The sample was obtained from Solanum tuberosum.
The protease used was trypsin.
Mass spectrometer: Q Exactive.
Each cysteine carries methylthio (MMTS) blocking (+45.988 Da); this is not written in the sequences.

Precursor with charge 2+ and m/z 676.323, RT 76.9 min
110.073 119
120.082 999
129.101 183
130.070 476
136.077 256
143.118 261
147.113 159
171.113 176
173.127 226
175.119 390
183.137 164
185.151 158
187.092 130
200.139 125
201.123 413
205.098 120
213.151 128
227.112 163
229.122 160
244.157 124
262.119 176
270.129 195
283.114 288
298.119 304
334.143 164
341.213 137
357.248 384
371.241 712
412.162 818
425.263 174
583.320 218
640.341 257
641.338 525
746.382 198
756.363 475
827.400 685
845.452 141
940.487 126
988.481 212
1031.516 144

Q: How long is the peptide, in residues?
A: Residues: 11.

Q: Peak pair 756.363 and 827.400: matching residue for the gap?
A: The gap comes to 71.037. The residue that fits is alanine (A), residue mass 71.037.

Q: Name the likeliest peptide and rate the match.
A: [-17.0265]-QWNLADSEHLR (confidence 99%)

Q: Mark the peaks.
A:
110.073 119 imm H
120.082 999 none
129.101 183 none
130.070 476 none
136.077 256 none
143.118 261 none
147.113 159 none
171.113 176 none
173.127 226 none
175.119 390 y1
183.137 164 none
185.151 158 none
187.092 130 none
200.139 125 none
201.123 413 none
205.098 120 none
213.151 128 none
227.112 163 none
229.122 160 none
244.157 124 none
262.119 176 none
270.129 195 none
283.114 288 none
298.119 304 b2
334.143 164 none
341.213 137 none
357.248 384 none
371.241 712 none
412.162 818 b3
425.263 174 y3
583.320 218 none
640.341 257 none
641.338 525 y5
746.382 198 none
756.363 475 y6
827.400 685 y7
845.452 141 none
940.487 126 y8
988.481 212 none
1031.516 144 none
Probably mixed in: GGFVSNFPGDVPR, charge 2, m/z 674.84; its peaks: 262.119: b3 | 371.241: y3 | 640.341: y6 | 988.481: y9